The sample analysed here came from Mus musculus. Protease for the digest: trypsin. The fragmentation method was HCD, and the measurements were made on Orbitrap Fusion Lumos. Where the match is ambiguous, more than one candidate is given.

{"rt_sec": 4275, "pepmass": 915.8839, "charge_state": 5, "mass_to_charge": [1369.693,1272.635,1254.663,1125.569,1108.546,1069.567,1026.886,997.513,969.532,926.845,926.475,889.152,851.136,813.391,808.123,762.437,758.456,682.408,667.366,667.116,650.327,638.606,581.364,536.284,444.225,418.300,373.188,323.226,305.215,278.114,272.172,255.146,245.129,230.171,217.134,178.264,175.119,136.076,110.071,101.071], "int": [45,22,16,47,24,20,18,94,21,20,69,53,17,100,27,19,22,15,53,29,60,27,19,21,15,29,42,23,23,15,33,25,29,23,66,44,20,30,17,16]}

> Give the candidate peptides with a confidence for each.
- (+304.21)-IYTLSSNK(+304.21)PQRPGFSHENIQGGGEPFQALYNYTPR - near certain

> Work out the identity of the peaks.
y6 813.391 | y8 997.513 | y7 926.475 | int PF-CO 217.134 | y5 650.327 | b18(3+) 889.152 | y9 1125.569 | y11 1369.693 | int PFQ 373.188 | y2 272.172 | Imm-Y 136.076 | b1 418.300 | int PF 245.129 | b16(3+) 808.123 | y2-NH3 255.146 | y9-NH3 1108.546 | intact tag 305.215 | b8(2+) 758.456 | y10 1272.635 | y4 536.284 | b20(3+) 969.532 | b24(3+) 1069.567 | y1 175.119 | b19(3+) 926.845 | b15(3+) 762.437 | b2 581.364 | b17(3+) 851.136 | Imm-H 110.071 | Imm-Q 101.071 | b3 682.408 | int YN 278.114 | int PFQA 444.225

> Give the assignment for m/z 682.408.
m/z 682.408 is identified as b3, representing the first 3 residues (IYT), charge 1+.